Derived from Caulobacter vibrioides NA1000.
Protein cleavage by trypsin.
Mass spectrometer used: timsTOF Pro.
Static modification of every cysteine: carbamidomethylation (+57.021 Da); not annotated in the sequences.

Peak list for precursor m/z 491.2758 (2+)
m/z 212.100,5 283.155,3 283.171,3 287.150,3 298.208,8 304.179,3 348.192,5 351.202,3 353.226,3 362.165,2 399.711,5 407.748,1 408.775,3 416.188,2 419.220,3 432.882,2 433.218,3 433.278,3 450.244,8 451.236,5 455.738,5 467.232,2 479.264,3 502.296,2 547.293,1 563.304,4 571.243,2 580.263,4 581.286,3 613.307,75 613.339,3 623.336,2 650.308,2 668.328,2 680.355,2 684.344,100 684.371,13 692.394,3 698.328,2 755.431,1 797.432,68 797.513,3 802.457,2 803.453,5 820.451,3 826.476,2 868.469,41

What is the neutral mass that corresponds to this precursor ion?
The expression (m/z − 1.00728) × 2 evaluates to 980.537 Da.

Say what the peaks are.
* 298.208 = b(3)
* 348.192 = internal LAY
* 433.218 = y(3)-NH3
* 450.244 = y(3)
* 613.307 = y(4)
* 684.344 = y(5)
* 797.432 = y(6)
* 868.469 = y(7)

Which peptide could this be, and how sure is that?
LALAYFQR
Probability correct: 0.99
Other contenders: none

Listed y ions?
y3, y4, y5, y6 and y7.

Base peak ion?
That's y(5) at m/z 684.344, in other words the last 5 residues (AYFQR), charge 1+.

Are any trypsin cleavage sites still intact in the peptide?
None present.

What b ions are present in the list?
b3.